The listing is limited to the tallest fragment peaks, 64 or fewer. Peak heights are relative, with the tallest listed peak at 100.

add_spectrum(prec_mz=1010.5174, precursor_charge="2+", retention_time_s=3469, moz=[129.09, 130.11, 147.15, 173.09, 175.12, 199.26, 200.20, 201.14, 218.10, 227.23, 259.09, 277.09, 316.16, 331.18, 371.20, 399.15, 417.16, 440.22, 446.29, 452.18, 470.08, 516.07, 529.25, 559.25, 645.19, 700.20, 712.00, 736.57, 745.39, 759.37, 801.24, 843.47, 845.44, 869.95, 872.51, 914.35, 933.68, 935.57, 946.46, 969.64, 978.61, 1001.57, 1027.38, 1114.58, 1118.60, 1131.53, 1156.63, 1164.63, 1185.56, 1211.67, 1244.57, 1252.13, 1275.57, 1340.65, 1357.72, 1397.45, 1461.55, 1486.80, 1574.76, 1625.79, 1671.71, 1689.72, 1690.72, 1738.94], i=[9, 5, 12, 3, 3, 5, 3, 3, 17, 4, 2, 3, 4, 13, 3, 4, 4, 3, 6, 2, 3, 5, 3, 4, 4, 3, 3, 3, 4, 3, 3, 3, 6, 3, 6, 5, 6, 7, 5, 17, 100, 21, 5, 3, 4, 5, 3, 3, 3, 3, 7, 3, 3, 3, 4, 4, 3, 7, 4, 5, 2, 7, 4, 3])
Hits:
- EM[+15.9949]GTVELLTREGEIDIAK	near certain
Modifications: oxidation on M2
Calculated mass: 2019.0194 Da
Share of listed intensity explained: 41%
Observed mass: 2019.020 Da
Assigned peaks: {"parent-18^2+": 1001.57, "y2": 218.10, "y3": 331.18, "y1": 147.15, "y1-18": 129.09, "y11": 1244.57, "y13": 1486.80, "b15": 1689.72, "y4": 446.29, "b5-18": 516.07, "y10": 1131.53, "y5": 559.25, "y12": 1357.72, "y7": 745.39, "b14": 1574.76, "a10": 1118.60, "b4-18": 417.16, "b6-18": 645.19, "b3-18": 316.16, "b15 isotope": 1690.72, "y2-17": 201.14, "b13": 1461.55, "b2": 277.09, "b11": 1275.57, "y12-17": 1340.65, "y10-17": 1114.58, "b15-18": 1671.71, "b2-18": 259.09}

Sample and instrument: Digestion enzyme: trypsin. Instrument = Orbitrap Fusion; fragmentation = HCD. The fragment scans are low resolution (about ±0.5 m/z).